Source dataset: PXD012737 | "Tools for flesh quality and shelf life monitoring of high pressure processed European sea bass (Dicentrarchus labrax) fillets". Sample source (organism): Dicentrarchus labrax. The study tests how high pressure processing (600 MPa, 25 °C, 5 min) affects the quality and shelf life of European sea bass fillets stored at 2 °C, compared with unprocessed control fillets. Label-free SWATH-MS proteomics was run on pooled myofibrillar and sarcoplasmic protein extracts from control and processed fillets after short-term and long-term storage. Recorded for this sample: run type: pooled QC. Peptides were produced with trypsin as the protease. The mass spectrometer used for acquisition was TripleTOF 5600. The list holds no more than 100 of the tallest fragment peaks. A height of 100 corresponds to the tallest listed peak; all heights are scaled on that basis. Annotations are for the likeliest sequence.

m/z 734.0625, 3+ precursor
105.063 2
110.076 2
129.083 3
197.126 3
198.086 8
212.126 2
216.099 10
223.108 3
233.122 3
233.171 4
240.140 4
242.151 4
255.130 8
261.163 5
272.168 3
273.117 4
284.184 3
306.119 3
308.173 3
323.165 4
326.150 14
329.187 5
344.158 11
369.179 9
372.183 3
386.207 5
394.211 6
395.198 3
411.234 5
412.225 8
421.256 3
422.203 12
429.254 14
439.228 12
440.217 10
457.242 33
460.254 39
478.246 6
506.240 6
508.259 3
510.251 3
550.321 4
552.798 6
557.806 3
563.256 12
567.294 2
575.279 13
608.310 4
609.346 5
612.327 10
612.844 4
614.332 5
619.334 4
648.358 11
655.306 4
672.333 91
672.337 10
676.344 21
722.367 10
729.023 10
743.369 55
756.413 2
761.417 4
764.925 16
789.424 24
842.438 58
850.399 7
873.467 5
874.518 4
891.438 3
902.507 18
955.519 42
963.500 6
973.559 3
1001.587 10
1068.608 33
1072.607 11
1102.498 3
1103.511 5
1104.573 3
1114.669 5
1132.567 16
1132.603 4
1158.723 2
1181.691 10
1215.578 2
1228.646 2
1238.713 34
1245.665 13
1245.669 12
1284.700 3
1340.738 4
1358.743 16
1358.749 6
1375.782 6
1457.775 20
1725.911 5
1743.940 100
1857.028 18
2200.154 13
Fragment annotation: 272.168 (y2), 460.254 (y4), 575.279 (y5), 672.333 (y6), 743.369 (y7), 372.183 (y7^2), 842.438 (y8), 955.519 (y9), 1068.608 (y10), 1181.691 (y11), 1238.713 (y12), 1375.782 (y13), 1743.940 (y17), 1857.028 (y18), 216.099 (b3), 344.158 (b4), 457.242 (b5), 510.251 (b11^2), 1132.567 (b12), 1245.665 (b13), 1358.743 (b14), 764.925 (b16^2), 655.306 (y6-17), 198.086 (b3-18), 326.150 (b4-18), 439.228 (b5-18), 440.217 (b5-17), 608.310 (b7-17), 1228.646 (b13-17), 614.332 (b13-18^2), 1340.738 (b14-18), 756.413 (b16-17^2), 242.151 (internal QL), 273.117 (internal GSQ), 308.173 (internal HGI), 369.179 (internal PAAE), 386.207 (internal GSQL), 421.256 (internal HGII), 506.240 (internal PAAEH), 563.256 (internal PAAEHG)
First choice: AGSQLPAAEHGIIIVAPDTSPR [confident]
Mods: none
Elemental formula: C96H158N28O31
Intensity explained: 65%
Bonds covered: 14 of 21
Source protein: S-formylglutathione hydrolase (esd, A0A8P4K8E5)
Residues: 77-98
Protein's organism: Dicentrarchus labrax
Neutral mass: 2199.166 Da
Stretches of unproven order: A1-S3, P6-E9, T19-S20, P21-R22